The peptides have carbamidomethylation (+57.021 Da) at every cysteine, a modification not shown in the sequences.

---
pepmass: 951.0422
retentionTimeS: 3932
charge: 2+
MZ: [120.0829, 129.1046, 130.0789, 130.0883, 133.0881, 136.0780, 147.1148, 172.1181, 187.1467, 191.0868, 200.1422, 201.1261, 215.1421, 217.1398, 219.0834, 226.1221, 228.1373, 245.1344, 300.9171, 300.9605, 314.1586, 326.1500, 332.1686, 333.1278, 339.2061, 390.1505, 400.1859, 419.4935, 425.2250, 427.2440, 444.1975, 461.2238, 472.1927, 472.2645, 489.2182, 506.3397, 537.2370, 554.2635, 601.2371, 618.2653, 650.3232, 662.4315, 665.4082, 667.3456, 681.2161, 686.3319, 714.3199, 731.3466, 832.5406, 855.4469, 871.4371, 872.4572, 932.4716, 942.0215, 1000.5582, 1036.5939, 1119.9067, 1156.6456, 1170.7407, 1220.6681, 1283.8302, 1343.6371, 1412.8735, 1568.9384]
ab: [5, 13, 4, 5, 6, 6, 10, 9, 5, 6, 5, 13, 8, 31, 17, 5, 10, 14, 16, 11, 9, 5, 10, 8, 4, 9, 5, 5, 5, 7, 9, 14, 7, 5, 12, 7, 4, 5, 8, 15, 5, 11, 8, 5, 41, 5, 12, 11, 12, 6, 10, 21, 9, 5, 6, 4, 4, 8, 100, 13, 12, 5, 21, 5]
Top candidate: M[Oxidation]ANGVEIPQLGLGVFLVK
Probability: 0.99
Alternative assignments: none
Mods: oxidation on M1
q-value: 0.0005
Species: Carnobacterium maltaromaticum
Measured neutral mass: 1900.070 Da
Residues the ladder does not order: M1-A2, P8-L10, G11-L12, G13-V14, F15-V17
Fragment annotation:
ion	m/z
y(11)	1170.7407
y(13)	1412.8735
b(2)	219.0834
b(6)	618.2653
a(5)	461.2238
y(1)-18	129.1046
y(8)	832.5406
y(12)	1283.8302
b(7)-17	714.3199
b(5)	489.2182
y(6)	662.4315
b(7)	731.3466
y(1)	147.1148
int GLG	228.1373
b(4)	390.1505
b(6)-17	601.2371
b(3)	333.1278
y(4)	506.3397
b(5)-17	472.1927
a(2)	191.0868
int PQ	226.1221
b(6)-64	554.2635
imm. F	120.0829
b(7)-64	667.3456
b(4)-64	326.1500
int NGVE	400.1859
y(1)-17	130.0883
int IPQ	339.2061

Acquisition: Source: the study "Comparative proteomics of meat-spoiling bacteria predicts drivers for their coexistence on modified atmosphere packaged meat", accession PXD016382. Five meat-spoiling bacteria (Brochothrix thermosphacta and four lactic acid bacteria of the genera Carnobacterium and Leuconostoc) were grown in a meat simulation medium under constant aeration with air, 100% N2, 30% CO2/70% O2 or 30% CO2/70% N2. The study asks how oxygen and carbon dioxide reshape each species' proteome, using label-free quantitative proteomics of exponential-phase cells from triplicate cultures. Conditions of this sample: material: bacterial cells; medium: meat simulation medium; time: exponential growth phase. For digestion, trypsin was used. Instrument: Q Exactive HF-X (fragmentation by HCD).